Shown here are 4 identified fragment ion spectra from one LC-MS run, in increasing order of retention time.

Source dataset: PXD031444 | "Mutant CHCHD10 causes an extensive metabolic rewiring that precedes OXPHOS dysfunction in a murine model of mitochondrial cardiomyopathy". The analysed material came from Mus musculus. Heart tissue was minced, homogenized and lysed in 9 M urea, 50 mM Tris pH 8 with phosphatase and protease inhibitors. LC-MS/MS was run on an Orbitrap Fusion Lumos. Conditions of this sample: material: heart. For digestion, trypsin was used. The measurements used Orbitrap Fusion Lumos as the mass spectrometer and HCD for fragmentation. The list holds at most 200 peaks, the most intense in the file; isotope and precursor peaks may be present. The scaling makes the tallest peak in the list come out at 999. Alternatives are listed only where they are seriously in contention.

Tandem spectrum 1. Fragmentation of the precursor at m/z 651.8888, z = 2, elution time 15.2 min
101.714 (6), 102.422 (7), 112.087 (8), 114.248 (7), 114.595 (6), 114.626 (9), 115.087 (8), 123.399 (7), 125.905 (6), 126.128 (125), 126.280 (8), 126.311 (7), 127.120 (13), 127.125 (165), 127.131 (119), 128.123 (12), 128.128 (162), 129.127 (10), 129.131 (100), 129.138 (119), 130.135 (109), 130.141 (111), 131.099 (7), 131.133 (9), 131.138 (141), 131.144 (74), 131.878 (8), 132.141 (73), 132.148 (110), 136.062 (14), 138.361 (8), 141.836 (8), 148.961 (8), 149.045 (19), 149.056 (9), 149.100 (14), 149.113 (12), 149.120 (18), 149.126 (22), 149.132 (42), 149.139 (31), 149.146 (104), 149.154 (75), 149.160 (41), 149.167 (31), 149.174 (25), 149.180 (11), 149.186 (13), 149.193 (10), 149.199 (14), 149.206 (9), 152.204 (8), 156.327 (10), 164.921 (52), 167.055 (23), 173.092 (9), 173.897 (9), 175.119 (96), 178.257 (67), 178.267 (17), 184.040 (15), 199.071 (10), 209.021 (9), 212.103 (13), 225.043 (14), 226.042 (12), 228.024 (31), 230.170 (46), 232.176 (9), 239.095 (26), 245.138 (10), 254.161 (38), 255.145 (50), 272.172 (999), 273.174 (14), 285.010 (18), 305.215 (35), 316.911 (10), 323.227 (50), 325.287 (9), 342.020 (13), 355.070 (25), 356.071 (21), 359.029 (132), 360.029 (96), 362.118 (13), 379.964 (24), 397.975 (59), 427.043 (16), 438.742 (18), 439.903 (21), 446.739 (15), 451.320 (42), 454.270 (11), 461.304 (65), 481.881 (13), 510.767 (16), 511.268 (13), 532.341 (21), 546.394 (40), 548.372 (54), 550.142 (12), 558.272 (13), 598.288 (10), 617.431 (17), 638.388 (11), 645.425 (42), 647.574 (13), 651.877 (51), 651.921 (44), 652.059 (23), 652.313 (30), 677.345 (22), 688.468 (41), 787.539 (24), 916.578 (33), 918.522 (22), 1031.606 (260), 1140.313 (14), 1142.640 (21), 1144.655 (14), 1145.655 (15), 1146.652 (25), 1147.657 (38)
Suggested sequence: IK(+304.21)AAVEDPR
Confidence in the match: very strong, 99%
Monoisotopic mass: 1301.7628 Da
Share of listed intensity explained: 59%
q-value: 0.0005
Order not fixed by the main ion series: I1-K2
Fragment ions:
* 112.087 = immonium R-NH3
* 126.128 = reporter ion
* 127.120 = reporter ion
* 127.125 = reporter ion
* 127.131 = reporter ion
* 128.123 = reporter ion
* 128.128 = reporter ion
* 129.127 = reporter ion
* 129.131 = reporter ion
* 129.138 = reporter ion
* 130.135 = reporter ion
* 130.141 = reporter ion
* 131.133 = reporter ion
* 131.138 = reporter ion
* 131.144 = reporter ion
* 132.141 = reporter ion
* 132.148 = reporter ion
* 175.119 = y1
* 254.161 = y2-H2O
* 255.145 = y2-NH3
* 272.172 = y2
* 273.174 = y2 M+1
* 305.215 = intact tag
* 546.394 = b2
* 598.288 = y5-NH3
* 617.431 = b3
* 688.468 = b4
* 787.539 = b5
* 916.578 = b6
* 1031.606 = b7

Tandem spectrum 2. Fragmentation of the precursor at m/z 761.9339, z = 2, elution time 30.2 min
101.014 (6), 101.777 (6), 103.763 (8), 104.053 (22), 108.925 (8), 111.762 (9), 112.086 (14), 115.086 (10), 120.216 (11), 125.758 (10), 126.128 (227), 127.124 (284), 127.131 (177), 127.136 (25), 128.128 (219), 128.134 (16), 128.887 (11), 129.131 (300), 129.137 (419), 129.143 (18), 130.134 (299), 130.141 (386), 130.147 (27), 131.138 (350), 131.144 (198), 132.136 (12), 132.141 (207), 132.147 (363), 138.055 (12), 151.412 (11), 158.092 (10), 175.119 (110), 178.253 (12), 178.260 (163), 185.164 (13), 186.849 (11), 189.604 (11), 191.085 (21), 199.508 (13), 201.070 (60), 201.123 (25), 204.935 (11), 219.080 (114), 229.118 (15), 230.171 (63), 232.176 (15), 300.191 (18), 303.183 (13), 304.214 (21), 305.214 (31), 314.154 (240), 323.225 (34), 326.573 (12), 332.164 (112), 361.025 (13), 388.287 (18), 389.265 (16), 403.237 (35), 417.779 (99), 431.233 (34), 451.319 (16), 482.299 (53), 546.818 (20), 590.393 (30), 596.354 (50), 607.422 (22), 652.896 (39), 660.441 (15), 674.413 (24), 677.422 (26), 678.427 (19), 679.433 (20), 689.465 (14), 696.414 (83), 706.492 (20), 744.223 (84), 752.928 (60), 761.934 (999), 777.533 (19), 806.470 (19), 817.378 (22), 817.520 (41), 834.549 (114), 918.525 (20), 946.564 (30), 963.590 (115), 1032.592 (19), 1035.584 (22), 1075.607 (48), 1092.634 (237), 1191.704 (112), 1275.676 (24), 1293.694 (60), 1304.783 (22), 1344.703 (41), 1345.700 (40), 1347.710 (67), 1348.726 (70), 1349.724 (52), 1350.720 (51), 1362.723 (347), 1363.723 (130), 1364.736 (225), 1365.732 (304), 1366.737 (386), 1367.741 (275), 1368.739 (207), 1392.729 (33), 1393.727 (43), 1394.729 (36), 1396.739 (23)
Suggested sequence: MSLVEEGAVK(+304.21)R
Confidence in the match: very strong, 99%
Monoisotopic mass: 1521.8510 Da
Share of listed intensity explained: 67%
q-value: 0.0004
Order not fixed by the main ion series: none
Fragment ions:
* 104.053 = immonium M
* 112.086 = immonium R-NH3
* 126.128 = reporter ion
* 127.124 = reporter ion
* 127.131 = reporter ion
* 127.136 = reporter ion
* 128.128 = reporter ion
* 128.134 = reporter ion
* 129.131 = reporter ion
* 129.137 = reporter ion
* 129.143 = reporter ion
* 130.134 = reporter ion
* 130.141 = reporter ion
* 130.147 = reporter ion
* 131.138 = reporter ion
* 131.144 = reporter ion
* 132.136 = reporter ion
* 132.141 = reporter ion
* 132.147 = reporter ion
* 158.092 = y1-NH3
* 175.119 = y1
* 191.085 = a2
* 201.070 = b2-H2O
* 201.123 = int. SL
* 219.080 = b2
* 229.118 = int. VE
* 300.191 = int. SLV
* 305.214 = intact tag
* 314.154 = b3-H2O
* 332.164 = b3
* 403.237 = a4
* 417.779 = y5++
* 431.233 = b4
* 482.299 = y6++
* 546.818 = y7++
* 590.393 = y2-NH3
* 596.354 = y8++
* 607.422 = y2
* 652.896 = y9++
* 660.441 = int. GAVK(+304.21)
* 689.465 = y3-NH3
* 696.414 = y10++
* 706.492 = y3
* 752.928 = parent-H2O++
* 761.934 = parent++
* 777.533 = y4
* 817.378 = b8
* 817.520 = y5-NH3
* 834.549 = y5
* 946.564 = y6-NH3
* 963.590 = y6
* 1075.607 = y7-NH3
* 1092.634 = y7
* 1191.704 = y8
* 1304.783 = y9

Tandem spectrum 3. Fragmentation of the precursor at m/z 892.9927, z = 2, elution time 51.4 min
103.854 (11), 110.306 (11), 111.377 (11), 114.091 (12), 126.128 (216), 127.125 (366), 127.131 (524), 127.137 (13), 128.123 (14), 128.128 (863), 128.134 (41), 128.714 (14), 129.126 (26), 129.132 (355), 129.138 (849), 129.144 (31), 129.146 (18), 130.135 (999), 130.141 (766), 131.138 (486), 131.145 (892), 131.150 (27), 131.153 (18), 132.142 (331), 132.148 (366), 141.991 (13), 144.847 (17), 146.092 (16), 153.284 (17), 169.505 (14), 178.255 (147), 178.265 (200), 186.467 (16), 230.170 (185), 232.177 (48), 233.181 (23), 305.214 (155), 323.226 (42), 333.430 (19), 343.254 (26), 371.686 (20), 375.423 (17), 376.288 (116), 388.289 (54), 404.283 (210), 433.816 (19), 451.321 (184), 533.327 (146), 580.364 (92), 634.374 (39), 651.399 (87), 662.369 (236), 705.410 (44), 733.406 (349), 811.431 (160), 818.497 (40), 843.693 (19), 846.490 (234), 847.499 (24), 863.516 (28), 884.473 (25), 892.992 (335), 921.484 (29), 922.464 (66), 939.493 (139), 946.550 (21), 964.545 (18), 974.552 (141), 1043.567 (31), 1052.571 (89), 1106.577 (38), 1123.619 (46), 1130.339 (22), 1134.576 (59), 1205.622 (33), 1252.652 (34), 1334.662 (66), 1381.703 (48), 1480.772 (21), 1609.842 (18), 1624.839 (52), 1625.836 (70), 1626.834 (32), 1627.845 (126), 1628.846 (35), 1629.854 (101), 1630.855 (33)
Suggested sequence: (+304.21)-VEEAIQC(+57.02)AEK(+304.21)
Confidence in the match: very strong, 99%
Monoisotopic mass: 1783.9635 Da
Share of listed intensity explained: 87%
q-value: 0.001
Order not fixed by the main ion series: none
Fragment ions:
* 126.128 = reporter ion
* 127.125 = reporter ion
* 127.131 = reporter ion
* 127.137 = reporter ion
* 128.123 = reporter ion
* 128.128 = reporter ion
* 128.134 = reporter ion
* 129.126 = reporter ion
* 129.132 = reporter ion
* 129.138 = reporter ion
* 129.144 = reporter ion
* 130.135 = reporter ion
* 130.141 = reporter ion
* 131.138 = reporter ion
* 131.145 = reporter ion
* 131.150 = reporter ion
* 132.142 = reporter ion
* 132.148 = reporter ion
* 305.214 = intact tag
* 376.288 = a1
* 404.283 = b1
* 451.321 = y1
* 533.327 = b2
* 580.364 = y2
* 634.374 = a3
* 651.399 = y3
* 662.369 = b3
* 705.410 = a4
* 733.406 = b4
* 811.431 = y4
* 818.497 = a5
* 846.490 = b5
* 847.499 = b5 M+1
* 884.473 = parent-NH3++
* 892.992 = parent++
* 921.484 = y5-H2O
* 922.464 = y5-NH3
* 939.493 = y5
* 946.550 = a6
* 974.552 = b6
* 1052.571 = y6
* 1106.577 = y7-NH3
* 1123.619 = y7
* 1134.576 = b7
* 1205.622 = b8
* 1252.652 = y8
* 1334.662 = b9
* 1381.703 = y9

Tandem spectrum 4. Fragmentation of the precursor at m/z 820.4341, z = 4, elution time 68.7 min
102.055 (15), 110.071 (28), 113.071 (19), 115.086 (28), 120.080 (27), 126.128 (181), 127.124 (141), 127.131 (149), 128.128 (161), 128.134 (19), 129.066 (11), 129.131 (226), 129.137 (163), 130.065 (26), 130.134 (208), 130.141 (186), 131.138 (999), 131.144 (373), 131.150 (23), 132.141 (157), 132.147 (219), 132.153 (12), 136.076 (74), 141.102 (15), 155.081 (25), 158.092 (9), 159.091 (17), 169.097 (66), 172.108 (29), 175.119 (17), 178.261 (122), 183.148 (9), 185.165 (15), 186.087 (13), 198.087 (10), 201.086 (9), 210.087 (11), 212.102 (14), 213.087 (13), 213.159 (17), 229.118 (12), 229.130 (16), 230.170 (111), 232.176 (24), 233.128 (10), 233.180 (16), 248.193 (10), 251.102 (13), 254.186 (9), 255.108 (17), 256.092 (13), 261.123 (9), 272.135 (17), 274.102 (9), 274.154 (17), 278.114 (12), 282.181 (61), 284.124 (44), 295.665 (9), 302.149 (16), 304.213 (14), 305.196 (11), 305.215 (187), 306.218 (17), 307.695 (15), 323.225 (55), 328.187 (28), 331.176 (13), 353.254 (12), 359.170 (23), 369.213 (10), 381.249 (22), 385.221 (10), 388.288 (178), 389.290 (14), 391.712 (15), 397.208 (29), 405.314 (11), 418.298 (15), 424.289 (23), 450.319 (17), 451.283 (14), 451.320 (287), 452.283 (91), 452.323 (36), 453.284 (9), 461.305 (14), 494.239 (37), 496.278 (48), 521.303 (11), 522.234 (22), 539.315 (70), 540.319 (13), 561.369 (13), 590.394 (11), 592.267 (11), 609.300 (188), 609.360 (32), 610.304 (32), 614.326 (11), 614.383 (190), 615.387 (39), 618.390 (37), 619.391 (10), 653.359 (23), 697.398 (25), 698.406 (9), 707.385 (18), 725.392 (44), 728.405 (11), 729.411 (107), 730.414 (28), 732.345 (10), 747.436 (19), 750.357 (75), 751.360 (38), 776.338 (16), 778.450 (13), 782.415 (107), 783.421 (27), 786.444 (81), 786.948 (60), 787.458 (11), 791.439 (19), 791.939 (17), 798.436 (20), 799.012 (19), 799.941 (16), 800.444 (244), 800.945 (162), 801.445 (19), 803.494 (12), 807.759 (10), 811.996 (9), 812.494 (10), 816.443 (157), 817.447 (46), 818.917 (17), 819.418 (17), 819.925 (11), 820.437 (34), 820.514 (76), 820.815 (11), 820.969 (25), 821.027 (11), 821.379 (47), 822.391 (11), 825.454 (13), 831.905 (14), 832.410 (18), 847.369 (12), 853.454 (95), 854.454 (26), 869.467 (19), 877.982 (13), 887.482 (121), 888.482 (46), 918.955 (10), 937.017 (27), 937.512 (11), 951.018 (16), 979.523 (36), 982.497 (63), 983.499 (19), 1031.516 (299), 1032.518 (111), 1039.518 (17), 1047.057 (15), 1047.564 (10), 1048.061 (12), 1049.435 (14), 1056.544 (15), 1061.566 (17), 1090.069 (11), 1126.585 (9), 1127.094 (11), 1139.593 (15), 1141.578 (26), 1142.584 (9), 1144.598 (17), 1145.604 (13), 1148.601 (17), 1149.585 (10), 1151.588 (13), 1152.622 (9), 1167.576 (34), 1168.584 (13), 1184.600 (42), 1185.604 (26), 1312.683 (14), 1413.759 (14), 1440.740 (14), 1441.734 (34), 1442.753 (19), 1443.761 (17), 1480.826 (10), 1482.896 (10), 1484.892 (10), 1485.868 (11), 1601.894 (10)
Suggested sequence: (+304.21)-FSWGAEGQK(+304.21)PGFGYGGRASDYK(+304.21) at M+1
Confidence in the match: very strong, 99%
Monoisotopic mass: 3276.7138 Da
Share of listed intensity explained: 65%
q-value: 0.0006
Order not fixed by the main ion series: P10-F12, Y14-R17
Fragment ions:
* 102.055 = immonium E
* 120.080 = immonium F
* 126.128 = reporter ion
* 127.124 = reporter ion
* 127.131 = reporter ion
* 128.128 = reporter ion
* 128.134 = reporter ion
* 129.066 = int. GA
* 129.131 = reporter ion
* 129.137 = reporter ion
* 130.134 = reporter ion
* 130.141 = reporter ion
* 131.138 = reporter ion
* 131.144 = reporter ion
* 131.150 = reporter ion
* 132.141 = reporter ion
* 132.147 = reporter ion
* 132.153 = reporter ion
* 136.076 = immonium Y
* 155.081 = int. PG
* 158.092 = int. GQ-CO
* 159.091 = immonium W
* 186.087 = int. GQ
* 201.086 = int. AE
* 256.092 = int. ASD-H2O
* 274.102 = int. ASD
* 278.114 = int. GYG
* 302.149 = int. PGF
* 305.215 = intact tag
* 306.218 = intact tag M+1
* 307.695 = y2++
* 359.170 = int. PGFG
* 424.289 = a1
* 451.320 = y1
* 452.283 = b1
* 452.323 = y1 M+1
* 453.284 = b1 M+1
* 521.303 = b2-H2O
* 522.234 = int. PGFGY
* 539.315 = b2
* 540.319 = b2 M+1
* 561.369 = int. QK(+304.21)
* 614.383 = y2
* 615.387 = y2 M+1
* 618.390 = int. GQK(+304.21)
* 619.391 = int. GQK(+304.21) M+1
* 697.398 = a3
* 698.406 = a3 M+1
* 707.385 = b3-H2O
* 725.392 = b3
* 729.411 = y3
* 730.414 = y3 M+1
* 747.436 = int. EGQK(+304.21)
* 782.415 = b4
* 783.421 = b4 M+1
* 791.439 = b9-H2O++
* 791.939 = b9-H2O++ M+1
* 798.436 = y4-H2O
* 800.444 = b9++
* 800.945 = b9++ M+1
* 801.445 = b9++ M+2
* 816.443 = y4
* 817.447 = y4 M+1
* 825.454 = a5
* 853.454 = b5
* 854.454 = b5 M+1
* 869.467 = y5-H2O
* 887.482 = y5
* 888.482 = y5 M+1
* 951.018 = b12++
* 979.523 = b13++
* 982.497 = b6
* 983.499 = b6 M+1
* 1039.518 = b7
* 1167.576 = b8
* 1168.584 = b8 M+1